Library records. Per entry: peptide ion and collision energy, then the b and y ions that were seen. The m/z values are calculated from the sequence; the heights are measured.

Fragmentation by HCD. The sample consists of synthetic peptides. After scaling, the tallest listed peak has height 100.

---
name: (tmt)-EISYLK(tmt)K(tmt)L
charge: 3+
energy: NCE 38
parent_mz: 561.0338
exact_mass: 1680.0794
mass_to_charge: [359.213, 472.297, 489.360, 559.329, 561.886, 596.871, 605.402, 661.944]
intensity: [100, 40, 40, 20, 20, 20, 60, 60]
label: ["b1", "b2", "y2", "b3", "y5^2", "b6^2", "y6^2", "y7^2"]

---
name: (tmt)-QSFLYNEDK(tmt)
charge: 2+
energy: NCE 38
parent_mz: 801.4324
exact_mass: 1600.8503
mass_to_charge: [358.229, 376.276, 445.261, 491.303, 592.329, 620.345, 705.413, 734.388, 868.477, 897.452, 982.520, 1010.536, 1111.562, 1157.604, 1226.589, 1244.636]
intensity: [59, 100, 42, 23, 48, 12, 38, 21, 13, 21, 8, 10, 5, 5, 10, 12]
label: ["b1", "y1", "b2", "y2", "b3", "y3", "b4", "y4", "b5", "y5", "b6", "y6", "b7", "y7", "b8", "y8"]

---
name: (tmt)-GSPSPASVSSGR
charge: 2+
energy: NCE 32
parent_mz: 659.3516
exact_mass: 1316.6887
mass_to_charge: [175.119, 287.192, 319.172, 374.224, 406.204, 505.273, 558.308, 592.305, 726.398, 760.395, 813.430, 847.427, 912.499, 944.480, 999.531, 1031.512, 1086.563, 1143.584]
intensity: [33, 26, 9, 91, 12, 5, 46, 10, 27, 31, 26, 7, 28, 100, 18, 24, 7, 20]
label: ["y1", "b1", "y3", "b2", "y4", "y5", "b4", "y6", "b6", "y8", "b7", "y9", "b8", "y10", "b9", "y11", "b10", "b11"]

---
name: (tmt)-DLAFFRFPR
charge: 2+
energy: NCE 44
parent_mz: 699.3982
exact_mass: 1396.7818
mass_to_charge: [175.119, 272.172, 345.197, 419.240, 458.281, 490.282, 527.303, 529.318, 676.387, 823.455, 869.478]
intensity: [86, 27, 100, 19, 36, 16, 19, 59, 45, 16, 7]
label: ["y1", "y2", "b1", "y3", "b2", "b6^2", "y8^2", "b3", "b4", "b5", "y6"]